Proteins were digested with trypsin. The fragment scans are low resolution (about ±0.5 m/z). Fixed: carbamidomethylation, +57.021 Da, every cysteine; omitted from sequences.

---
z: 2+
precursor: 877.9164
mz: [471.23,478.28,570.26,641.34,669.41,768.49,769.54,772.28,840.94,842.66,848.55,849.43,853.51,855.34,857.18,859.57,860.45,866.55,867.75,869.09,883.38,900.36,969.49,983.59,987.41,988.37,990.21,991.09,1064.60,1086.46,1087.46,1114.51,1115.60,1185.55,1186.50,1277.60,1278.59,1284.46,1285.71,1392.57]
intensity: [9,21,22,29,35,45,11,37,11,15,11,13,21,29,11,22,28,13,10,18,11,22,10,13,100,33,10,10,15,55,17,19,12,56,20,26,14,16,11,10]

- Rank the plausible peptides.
  AAQEAVVVSQMYDDTK, 99%

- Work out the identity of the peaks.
  471.23 [b5], 478.28 [y4], 570.26 [b6], 641.34 [y5 or a7], 669.41 [b7], 768.49 [b8], 769.54 [b8 isotope], 772.28 [y6], 842.66 [y15²⁺], 855.34 [b9], 869.09 [precursor-H2O²⁺], 883.38 [y7-NH3], 900.36 [y7], 983.59 [b10], 987.41 [y8], 988.37 [y8 isotope], 1086.46 [y9], 1087.46 [y9 isotope], 1114.51 [b11], 1115.60 [b11 isotope], 1185.55 [y10], 1186.50 [y10 isotope], 1277.60 [b12], 1278.59 [b12 isotope], 1284.46 [y11], 1392.57 [b13]